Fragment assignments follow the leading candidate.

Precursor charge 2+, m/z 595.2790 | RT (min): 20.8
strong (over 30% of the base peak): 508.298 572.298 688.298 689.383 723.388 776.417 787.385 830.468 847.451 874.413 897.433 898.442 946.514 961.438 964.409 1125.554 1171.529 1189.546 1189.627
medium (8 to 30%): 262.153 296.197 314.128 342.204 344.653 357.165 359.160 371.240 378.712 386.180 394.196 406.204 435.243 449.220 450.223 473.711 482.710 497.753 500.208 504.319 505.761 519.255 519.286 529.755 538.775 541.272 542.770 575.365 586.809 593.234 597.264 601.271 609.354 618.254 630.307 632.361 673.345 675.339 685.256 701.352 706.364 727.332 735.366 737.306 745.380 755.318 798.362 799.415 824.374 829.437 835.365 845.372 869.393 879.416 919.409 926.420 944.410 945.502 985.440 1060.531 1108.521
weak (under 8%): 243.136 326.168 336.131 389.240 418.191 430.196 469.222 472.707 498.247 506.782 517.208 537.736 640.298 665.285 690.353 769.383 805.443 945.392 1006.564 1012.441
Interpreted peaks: 435.243 = y3 +LM[+15.9949]R | 572.298 = y4 +H | 673.345 = y5 +T | 787.385 = y6 +N | 394.196 = y6 2+ | 961.438 = y7 +C[+71.0371] | 517.208 = b4 | 618.254 = b5 +T | 755.318 = b6 +H | 371.240 = y3-CH4SO | 508.298 = y4-CH4SO | 723.388 = y6-CH4SO | 769.383 = y6-H2O | 897.433 = y7-CH4SO | 944.410 = y7-NH3 | 472.707 = y7-NH3 2+ | 737.306 = b6-H2O | 1189.546 = precursor
Peptide matches:
* DLC[+71.0371]NTHLM[+15.9949]R (90%)
Molecular formula: C47H80N16O16S2; Calculated mass: 1188.5380 Da; Precursor mass error: +4.6 ppm; Matched intensity: 28%; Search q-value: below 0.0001; Taxon: Homo sapiens; Observed mass: 1188.543 Da; Order not shown by the fragments: D1-L2, L7-R9

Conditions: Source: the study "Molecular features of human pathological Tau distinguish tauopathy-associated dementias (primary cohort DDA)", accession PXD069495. This sample is of Homo sapiens origin. Sample conditions: material: cerebral cortex; clinical group: chronic traumatic encephalopathy; extract: sarkosyl-insoluble fraction. The peptides result from digestion with trypsin. Acquired on timsTOF Pro.